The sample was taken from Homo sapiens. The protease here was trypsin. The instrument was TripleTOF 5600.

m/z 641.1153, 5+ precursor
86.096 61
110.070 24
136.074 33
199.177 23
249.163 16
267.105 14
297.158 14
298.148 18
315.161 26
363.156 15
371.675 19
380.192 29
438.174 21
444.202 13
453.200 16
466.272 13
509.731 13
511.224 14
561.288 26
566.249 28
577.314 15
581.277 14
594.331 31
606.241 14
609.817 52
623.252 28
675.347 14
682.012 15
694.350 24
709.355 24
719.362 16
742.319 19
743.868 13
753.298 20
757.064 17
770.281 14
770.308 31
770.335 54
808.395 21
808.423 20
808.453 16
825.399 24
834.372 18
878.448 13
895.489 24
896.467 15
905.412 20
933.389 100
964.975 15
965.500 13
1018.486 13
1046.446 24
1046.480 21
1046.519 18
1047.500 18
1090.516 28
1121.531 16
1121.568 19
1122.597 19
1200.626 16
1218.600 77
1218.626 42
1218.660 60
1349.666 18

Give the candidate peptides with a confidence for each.
ANDHQGFYLLNSIIEHMPPESVDQYRK, 99%

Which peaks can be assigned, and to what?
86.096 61 immonium L/I
110.070 24 immonium H
136.074 33 immonium Y
199.177 23 unassigned
249.163 16 unassigned
267.105 14 unassigned
297.158 14 unassigned
298.148 18 unassigned
315.161 26 unassigned
363.156 15 unassigned
371.675 19 unassigned
380.192 29 internal IEH
438.174 21 b4
444.202 13 unassigned
453.200 16 unassigned
466.272 13 y3
509.731 13 unassigned
511.224 14 unassigned
561.288 26 y9 2+
566.249 28 unassigned
577.314 15 y4-NH3
581.277 14 unassigned
594.331 31 y4
606.241 14 unassigned
609.817 52 y10 2+
623.252 28 b6
675.347 14 unassigned
682.012 15 unassigned
694.350 24 unassigned
709.355 24 y5
719.362 16 y18 3+
742.319 19 unassigned
743.868 13 y12 2+
753.298 20 b7-NH3
757.064 17 y19 3+
770.281 14 unassigned
770.308 31 unassigned
770.335 54 b7
808.395 21 y13 2+
808.423 20 y6
808.453 16 unassigned
825.399 24 unassigned
834.372 18 unassigned
878.448 13 y7-NH3
895.489 24 unassigned
896.467 15 unassigned
905.412 20 unassigned
933.389 100 b8
964.975 15 y16 2+
965.500 13 unassigned
1018.486 13 unassigned
1046.446 24 unassigned
1046.480 21 b9
1046.519 18 unassigned
1047.500 18 unassigned
1090.516 28 unassigned
1121.531 16 unassigned
1121.568 19 y9
1122.597 19 unassigned
1200.626 16 unassigned
1218.600 77 y10
1218.626 42 unassigned
1218.660 60 unassigned
1349.666 18 y11

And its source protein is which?
Exportin-2 (CSE1L, P55060), residues 742 to 768.

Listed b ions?
b4, b6, b7, b8 and b9.